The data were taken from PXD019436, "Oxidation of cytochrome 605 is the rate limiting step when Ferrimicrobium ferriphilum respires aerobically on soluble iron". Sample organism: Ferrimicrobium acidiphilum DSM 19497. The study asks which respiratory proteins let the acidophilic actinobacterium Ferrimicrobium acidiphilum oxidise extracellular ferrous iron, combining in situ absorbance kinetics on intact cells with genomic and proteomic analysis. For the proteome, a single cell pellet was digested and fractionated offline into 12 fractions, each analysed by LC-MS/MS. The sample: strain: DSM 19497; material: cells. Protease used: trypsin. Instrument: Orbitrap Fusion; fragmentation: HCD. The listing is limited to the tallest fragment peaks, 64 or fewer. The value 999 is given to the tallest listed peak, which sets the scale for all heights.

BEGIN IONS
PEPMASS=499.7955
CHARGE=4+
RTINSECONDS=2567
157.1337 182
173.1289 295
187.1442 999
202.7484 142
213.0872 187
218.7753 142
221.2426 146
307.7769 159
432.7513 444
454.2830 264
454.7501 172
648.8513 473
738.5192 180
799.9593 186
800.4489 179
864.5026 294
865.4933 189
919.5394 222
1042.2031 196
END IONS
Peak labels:
- a2, 187.14
- y8²⁺, 432.75
- y4, 454.28
- y8, 864.50
Matches:
  TILALVDHGIVPDVVVAHK: 60%
Observed mass: 1995.153 Da